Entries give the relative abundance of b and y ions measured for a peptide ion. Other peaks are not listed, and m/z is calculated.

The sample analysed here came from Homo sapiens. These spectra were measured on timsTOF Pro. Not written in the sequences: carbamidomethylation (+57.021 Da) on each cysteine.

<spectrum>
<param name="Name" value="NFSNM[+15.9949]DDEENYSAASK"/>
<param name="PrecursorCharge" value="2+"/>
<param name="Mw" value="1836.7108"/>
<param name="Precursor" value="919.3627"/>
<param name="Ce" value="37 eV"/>
<mz_values>234.145 262.119 376.219 463.251 626.314 725.256 740.357 840.283 869.400 969.325</mz_values>
<intensity_values>45 54 53 100 46 59 34 41 58 39</intensity_values>
<annotation>"y2" "b2" "y4" "y5" "y6" "b6" "y7" "b7" "y8" "b8"</annotation>
</spectrum>

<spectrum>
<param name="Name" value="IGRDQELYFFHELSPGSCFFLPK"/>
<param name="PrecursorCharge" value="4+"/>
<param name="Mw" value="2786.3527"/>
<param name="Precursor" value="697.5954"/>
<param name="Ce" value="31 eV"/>
<mz_values>244.166 350.175 357.250 406.212 406.717 442.241 449.728 504.318 526.765 570.281 570.299 651.386 699.342 703.846 759.874 768.367 811.417 812.426 824.910 833.408 868.426 898.449 916.952 945.463 955.471 975.489 988.474 988.979 1052.523 1068.994 1122.558 1139.555 1142.528 1216.062 1406.685</mz_values>
<intensity_values>70 64 37 31 40 43 60 20 29 49 19 100 60 51 42 46 46 17 40 61 63 14 35 59 31 33 17 50 33 41 22 13 20 38 20</intensity_values>
<annotation>"y2" "b6++" "y3" "y6++" "b7++" "b4" "y7++" "y4" "y9++" "y10++" "b5" "y5" "b6" "b11++" "y13++" "b12++" "y6" "b7" "b13++" "y14++" "b14++" "y7" "b15++" "b16++" "y8" "b8" "y16++" "b17++" "y9" "b18++" "b9" "y10" "b19++" "b20++" "b11"</annotation>
</spectrum>

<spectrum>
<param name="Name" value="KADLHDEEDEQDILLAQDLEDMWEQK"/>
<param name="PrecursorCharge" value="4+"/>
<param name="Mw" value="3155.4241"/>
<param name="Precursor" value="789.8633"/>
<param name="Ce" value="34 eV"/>
<mz_values>469.714 527.228 590.293 655.778 661.290 713.292 721.334 769.834 826.376 836.361 882.918 918.437 938.421 965.403 1039.979 1053.448 1110.012 1193.514 1425.576</mz_values>
<intensity_values>39 44 26 56 49 55 45 41 100 24 51 47 21 19 42 47 4 10 23</intensity_values>
<annotation>"b8++" "b9++" "y4" "b11++" "y10++" "b12++" "y5" "b13++" "b14++" "y6" "b15++" "b16++" "b8" "y7" "b18++" "b9" "y18++" "y9" "b12"</annotation>
</spectrum>

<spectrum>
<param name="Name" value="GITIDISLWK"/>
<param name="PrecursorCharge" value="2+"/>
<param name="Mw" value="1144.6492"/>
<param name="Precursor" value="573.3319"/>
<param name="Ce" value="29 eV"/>
<mz_values>272.160 333.192 385.245 446.276 500.271 533.308 613.356 646.392 700.388 761.419 813.472 874.503 975.551 999.551 1088.635</mz_values>
<intensity_values>10 21 2 7 1 26 2 19 2 100 5 42 38 1 3</intensity_values>
<annotation>"b3" "y2" "b4" "y3" "b5" "y4" "b6" "y5" "b7" "y6" "b8" "y7" "y8" "b9" "y9"</annotation>
</spectrum>

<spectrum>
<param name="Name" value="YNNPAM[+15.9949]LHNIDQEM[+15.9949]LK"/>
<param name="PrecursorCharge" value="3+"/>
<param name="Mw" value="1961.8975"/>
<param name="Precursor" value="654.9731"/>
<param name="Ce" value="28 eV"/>
<mz_values>278.114 392.156 489.209 560.246 664.333 702.336 737.855 779.360 786.381 843.403 892.444 900.424</mz_values>
<intensity_values>88 74 36 15 50 54 68 42 100 60 15 21</intensity_values>
<annotation>"b2" "b3" "b4" "b5" "y5" "y11++" "y12++" "y6" "y13++" "y14++" "y7" "y15++"</annotation>
</spectrum>

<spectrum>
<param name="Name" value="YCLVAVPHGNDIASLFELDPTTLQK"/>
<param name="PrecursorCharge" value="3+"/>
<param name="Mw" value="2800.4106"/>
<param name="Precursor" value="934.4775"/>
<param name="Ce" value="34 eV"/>
<mz_values>324.101 437.185 489.303 536.254 607.291 670.327 687.404 706.359 749.361 802.430 805.903 915.515 943.959 1000.501 1044.557 1058.014 1191.626 1239.666</mz_values>
<intensity_values>71 49 70 68 57 69 30 23 48 17 46 56 100 47 22 40 23 29</intensity_values>
<annotation>"b2" "b3" "y4" "b4" "b5" "b12++" "y6" "b6" "b14++" "y7" "b15++" "y8" "b17++" "b18++" "y9" "b19++" "y10" "y23++"</annotation>
</spectrum>